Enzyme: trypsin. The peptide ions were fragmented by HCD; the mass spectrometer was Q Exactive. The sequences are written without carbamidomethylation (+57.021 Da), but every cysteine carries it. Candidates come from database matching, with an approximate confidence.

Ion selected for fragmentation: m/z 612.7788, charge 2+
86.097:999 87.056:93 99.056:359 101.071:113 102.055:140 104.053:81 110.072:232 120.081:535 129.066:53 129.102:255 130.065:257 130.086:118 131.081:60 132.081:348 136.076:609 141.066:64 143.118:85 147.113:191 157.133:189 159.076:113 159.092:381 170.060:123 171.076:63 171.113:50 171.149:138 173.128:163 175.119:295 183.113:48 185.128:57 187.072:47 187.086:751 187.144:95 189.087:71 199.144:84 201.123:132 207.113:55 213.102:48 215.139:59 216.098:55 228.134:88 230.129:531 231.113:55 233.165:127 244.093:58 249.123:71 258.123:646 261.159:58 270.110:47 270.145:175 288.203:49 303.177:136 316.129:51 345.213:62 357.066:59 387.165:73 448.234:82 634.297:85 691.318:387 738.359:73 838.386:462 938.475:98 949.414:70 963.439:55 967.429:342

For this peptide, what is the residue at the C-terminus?
Arginine, i.e. R.

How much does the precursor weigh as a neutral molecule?
Neutral mass: 1223.543 Da; formula: (m/z − 1.00728) × 2.

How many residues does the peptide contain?
Residues: 10.

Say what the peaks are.
y1 +R (175.119); y2 +I (288.203); y3 +C (448.234); y5 +GE (634.297); y6 +G (691.318); y7 +F (838.386); y8 +E (967.429); b2 +AW (258.123); b3 +E (387.165); y8-H2O (949.414); a2 (230.129); internal-GE-CO (159.076); internal-GE (187.072); internal-GGE (244.093); internal-WE (316.129); immonium L/I (86.097); immonium E (102.055); immonium F (120.081); immonium W (159.092)

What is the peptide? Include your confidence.
AWEFGGECIR - confident

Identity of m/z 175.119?
That peak, m/z 175.119, is y1: the last residue (R), charge 1+.

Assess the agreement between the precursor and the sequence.
Calculated m/z 612.7769 implies an error of +3.0 ppm.

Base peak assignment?
m/z 86.097, ion immonium L/I, the immonium ion of leucine or isoleucine.

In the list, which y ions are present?
y1, y2, y3, y5, y6, y7 and y8.